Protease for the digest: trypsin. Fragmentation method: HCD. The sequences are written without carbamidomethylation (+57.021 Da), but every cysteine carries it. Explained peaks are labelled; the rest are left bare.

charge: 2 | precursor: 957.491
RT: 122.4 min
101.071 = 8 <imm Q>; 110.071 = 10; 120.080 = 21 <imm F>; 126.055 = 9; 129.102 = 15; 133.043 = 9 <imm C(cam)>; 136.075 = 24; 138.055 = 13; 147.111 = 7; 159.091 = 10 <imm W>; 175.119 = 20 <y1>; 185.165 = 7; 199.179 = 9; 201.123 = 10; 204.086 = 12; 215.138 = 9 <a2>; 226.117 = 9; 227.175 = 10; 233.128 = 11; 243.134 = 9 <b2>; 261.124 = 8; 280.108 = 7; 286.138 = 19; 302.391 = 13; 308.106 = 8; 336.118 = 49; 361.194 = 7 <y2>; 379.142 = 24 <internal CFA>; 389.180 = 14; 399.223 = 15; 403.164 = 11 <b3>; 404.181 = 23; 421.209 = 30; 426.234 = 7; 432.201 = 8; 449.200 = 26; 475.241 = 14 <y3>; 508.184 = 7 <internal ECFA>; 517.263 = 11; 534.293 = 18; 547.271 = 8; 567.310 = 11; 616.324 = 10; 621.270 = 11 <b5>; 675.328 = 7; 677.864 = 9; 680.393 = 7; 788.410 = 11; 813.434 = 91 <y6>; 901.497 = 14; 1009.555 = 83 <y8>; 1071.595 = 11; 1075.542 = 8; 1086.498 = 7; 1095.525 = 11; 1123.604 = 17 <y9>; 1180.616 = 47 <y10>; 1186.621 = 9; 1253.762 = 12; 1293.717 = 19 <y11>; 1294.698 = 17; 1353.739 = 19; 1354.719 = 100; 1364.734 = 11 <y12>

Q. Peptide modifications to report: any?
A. Nope.

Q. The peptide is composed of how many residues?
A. A total of 16 residues.

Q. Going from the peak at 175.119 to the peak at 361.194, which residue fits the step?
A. The spacing of 186.075 matches tryptophan (W), whose residue mass is 186.079.

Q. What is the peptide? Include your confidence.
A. LECFALGNPVPQINWR
Certainty: 99%

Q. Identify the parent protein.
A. Contactin-3 (Cntn3, Q07409, Mus musculus), residues 247 to 262 (not unique: other genes encoding it, 2).